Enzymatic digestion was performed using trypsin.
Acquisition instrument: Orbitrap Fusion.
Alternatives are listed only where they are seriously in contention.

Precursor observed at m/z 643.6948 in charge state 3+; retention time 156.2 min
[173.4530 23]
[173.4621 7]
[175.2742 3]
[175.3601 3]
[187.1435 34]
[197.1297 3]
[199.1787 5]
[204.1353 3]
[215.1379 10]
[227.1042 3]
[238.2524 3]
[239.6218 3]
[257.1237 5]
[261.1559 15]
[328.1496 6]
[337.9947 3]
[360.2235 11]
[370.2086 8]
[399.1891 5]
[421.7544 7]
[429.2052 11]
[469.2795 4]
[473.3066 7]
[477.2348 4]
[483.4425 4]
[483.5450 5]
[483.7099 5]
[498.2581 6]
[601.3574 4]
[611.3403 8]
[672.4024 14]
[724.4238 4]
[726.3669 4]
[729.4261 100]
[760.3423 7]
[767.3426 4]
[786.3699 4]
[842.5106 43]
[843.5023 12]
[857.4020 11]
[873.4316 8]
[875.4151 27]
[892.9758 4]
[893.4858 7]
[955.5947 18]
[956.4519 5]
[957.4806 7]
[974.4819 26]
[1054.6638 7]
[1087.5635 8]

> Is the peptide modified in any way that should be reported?
No, none.

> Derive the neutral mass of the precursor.
By the relation M = (m/z − 1.00728) × 3, M is 1928.063 Da.

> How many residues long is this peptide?
Residues: 19.

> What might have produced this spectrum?
TLFDPETAVILGAQIVGGK, probability 99%

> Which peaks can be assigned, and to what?
729.4261 [y8], 842.5106 [y9], 187.1435 [a2], 875.4151 [b8], 974.4819 [b9], 955.5947 [y10], 261.1559 [y3], 672.4024 [y7], 360.2235 [y4], 857.4020 [b8-18], 215.1379 [b2], 1087.5635 [b10], 370.2086 [int. LGAQ], 611.3403 [int. PETAVI], 473.3066 [y5], 1054.6638 [y11], 421.7544 [y9(2+)], 328.1496 [int. PET], 498.2581 [int. PETAV], 257.1237 [int. GAQ], 399.1891 [int. PETA], 786.3699 [b7-18], 477.2348 [b4], 227.1042 [int. PE], 197.1297 [b2-18], 204.1353 [y2]